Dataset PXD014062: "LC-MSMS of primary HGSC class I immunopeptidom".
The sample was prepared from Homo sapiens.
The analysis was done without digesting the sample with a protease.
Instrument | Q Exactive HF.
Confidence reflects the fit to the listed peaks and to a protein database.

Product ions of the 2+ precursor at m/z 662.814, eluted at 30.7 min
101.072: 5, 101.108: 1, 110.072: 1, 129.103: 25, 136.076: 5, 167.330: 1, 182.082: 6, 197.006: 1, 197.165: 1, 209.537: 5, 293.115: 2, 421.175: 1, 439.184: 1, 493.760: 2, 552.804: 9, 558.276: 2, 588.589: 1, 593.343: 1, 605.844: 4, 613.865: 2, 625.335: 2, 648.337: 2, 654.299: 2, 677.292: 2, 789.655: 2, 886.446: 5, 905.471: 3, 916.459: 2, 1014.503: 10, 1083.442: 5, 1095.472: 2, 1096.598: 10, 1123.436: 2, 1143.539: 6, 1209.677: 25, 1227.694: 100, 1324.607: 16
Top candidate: KLYQDTHQEY - confident, 99%
Mods: none; Molecular formula: C59H85N15O20; Theoretical neutral mass: 1323.6095 Da; Protein match: Little elongation complex subunit 1 (ICE1, Q9Y2F5); Location: 107-116; Species: Homo sapiens; Measured neutral mass: 1323.613 Da
Marked peaks:
| m/z | ion |
|---|---|
| 182.08 | y1 +Y |
| 439.18 | y3 +QE |
| 677.29 | y5 +TH |
| 1083.44 | y8 +YQD |
| 648.34 | b5 |
| 886.45 | b7 +TH |
| 1014.50 | b8 +Q |
| 1143.54 | b9 +E |
| 293.12 | y2-H2O |
| 421.18 | y3-H2O |
| 101.11 | a1 |
| 654.30 | p-NH3²⁺ |
| 101.07 | imm(Q) |
| 110.07 | imm(H) |
| 136.08 | imm(Y) |